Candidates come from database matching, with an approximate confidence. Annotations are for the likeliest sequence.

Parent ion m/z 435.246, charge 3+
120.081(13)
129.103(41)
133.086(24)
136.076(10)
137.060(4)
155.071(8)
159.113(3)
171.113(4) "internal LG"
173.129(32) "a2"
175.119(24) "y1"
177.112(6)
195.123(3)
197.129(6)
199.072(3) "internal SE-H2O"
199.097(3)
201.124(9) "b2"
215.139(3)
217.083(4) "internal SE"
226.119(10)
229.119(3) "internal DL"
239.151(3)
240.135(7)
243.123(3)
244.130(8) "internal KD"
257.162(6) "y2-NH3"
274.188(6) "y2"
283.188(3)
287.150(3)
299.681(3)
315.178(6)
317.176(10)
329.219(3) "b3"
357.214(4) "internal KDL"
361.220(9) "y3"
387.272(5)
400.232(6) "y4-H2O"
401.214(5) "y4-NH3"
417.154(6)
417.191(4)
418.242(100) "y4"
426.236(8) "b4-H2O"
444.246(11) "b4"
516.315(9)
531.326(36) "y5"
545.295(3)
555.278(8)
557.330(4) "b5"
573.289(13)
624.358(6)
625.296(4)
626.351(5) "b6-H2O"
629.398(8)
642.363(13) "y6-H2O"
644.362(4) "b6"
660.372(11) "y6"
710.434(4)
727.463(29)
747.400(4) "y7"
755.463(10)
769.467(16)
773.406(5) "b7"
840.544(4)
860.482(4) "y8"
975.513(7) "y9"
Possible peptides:
1. TVKDLSELGSVR (99%)
Theoretical neutral mass: 1302.7143 Da
Explained intensity: 53%
Backbone bonds with an ion: 10 of 11
Taxon: Homo sapiens
Measured neutral mass: 1302.716 Da

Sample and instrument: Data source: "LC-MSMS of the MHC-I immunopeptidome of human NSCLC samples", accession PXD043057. In terms of species, the sample is from Homo sapiens. Conditions of this sample: material: lung tumor tissue; clinical group: non-small cell lung carcinoma; extract: MHC class I immunoprecipitation (W6/32), eluted peptides. Protease digestion: not performed. Run on orbitrap.